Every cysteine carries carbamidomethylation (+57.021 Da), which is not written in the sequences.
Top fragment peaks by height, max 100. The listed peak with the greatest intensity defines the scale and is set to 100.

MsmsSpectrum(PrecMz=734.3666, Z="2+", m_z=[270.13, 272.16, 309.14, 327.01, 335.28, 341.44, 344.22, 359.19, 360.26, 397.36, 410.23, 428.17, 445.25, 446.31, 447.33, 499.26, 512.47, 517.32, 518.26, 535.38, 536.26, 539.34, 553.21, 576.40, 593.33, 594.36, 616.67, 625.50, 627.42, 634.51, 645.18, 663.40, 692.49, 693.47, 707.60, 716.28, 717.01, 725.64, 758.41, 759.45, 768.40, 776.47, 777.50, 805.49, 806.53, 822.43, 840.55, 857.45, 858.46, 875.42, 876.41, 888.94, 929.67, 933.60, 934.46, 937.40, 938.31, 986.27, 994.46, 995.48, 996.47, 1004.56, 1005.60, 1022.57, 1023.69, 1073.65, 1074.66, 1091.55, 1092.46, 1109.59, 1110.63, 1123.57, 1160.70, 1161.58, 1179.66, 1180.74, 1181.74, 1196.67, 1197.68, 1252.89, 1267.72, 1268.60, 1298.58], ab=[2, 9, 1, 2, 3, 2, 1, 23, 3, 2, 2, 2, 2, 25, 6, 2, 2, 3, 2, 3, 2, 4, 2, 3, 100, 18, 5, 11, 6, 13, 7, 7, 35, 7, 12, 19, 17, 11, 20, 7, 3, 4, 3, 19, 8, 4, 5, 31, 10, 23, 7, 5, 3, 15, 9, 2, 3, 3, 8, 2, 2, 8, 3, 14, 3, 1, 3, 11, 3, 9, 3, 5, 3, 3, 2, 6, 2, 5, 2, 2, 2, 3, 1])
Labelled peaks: y2 +PR 272.16 | y3 +S 359.19 | y4 +S 446.31 | y5 +F 593.33 | y6 +V 692.49 | y7 +L 805.49 | y8 +Q 933.60 | y9 +W[Trp->Kynurenin] 1123.57 | y10 +G 1180.74 | y11 +S 1267.72 | y11++ 634.51 | b5 535.38 | b6 +Q 663.40 | b7 +L 776.47 | b8 +V 875.42 | b9 +F 1022.57 | b10 +S 1109.59 | b11 +S 1196.67 | y5-NH3 576.40 | y11-H2O++ 625.50 | b3-H2O 270.13 | b5-H2O 517.32 | b7-H2O 758.41 | b8-H2O 857.45 | b9-H2O 1004.56 | b10-H2O 1091.55 | p-H2O++ 725.64 | y3 M+1 360.26 | y4 M+1 447.33 | y5 M+1 594.36 | y6 M+1 693.47 | y7 M+1 806.53 | b8 M+1 876.41 | y8 M+1 934.46 | b9 M+1 1023.69 | b10 M+1 1110.63 | y10 M+1 1181.74 | b11 M+1 1197.68
Peptide call: EASGW[Trp->Kynurenin]QLVFSSPR (probable)
Precursor error: +2.2 ppm; Share of listed intensity explained: 73%; Bonds covered: 10 of 12; Protein: SH3KBP1-binding protein 1 (SHKBP1, Q8TBC3); Taxon: Homo sapiens; Measured neutral mass: 1466.719 Da

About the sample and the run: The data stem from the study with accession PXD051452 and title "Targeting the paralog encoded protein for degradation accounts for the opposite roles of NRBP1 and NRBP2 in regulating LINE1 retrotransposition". The sample analysed here came from Homo sapiens. The enzyme used for digestion was trypsin. Fragment m/z values are accurate only to about 0.5.